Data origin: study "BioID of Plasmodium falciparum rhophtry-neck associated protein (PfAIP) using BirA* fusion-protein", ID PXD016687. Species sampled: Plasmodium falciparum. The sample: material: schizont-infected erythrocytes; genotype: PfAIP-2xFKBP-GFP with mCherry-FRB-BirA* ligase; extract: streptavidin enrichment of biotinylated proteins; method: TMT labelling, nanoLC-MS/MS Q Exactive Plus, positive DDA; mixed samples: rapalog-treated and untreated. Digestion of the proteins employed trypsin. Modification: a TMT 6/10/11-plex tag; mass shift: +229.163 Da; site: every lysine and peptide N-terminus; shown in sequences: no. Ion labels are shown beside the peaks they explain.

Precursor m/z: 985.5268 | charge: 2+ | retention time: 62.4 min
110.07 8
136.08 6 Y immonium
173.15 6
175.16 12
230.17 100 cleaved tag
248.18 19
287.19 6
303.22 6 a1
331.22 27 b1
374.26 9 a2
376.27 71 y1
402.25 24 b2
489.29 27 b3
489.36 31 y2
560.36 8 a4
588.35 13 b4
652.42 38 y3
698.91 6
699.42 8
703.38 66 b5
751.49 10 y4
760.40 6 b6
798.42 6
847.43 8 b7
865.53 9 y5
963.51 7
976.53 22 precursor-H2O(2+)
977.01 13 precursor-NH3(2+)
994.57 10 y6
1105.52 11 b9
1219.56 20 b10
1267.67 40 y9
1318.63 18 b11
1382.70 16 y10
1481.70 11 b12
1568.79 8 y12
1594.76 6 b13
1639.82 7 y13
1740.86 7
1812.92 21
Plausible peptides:
1. TASVN[Deamidated]GSEENVYLK, high, 99%
Theoretical neutral mass: 1969.0410 Da; Mass error: -1.0 ppm; Source protein: Uncharacterized protein (PF3D7_1140400, Q8IHW1); Precursor neutral mass: 1969.039 Da; Order not shown by the fragments: none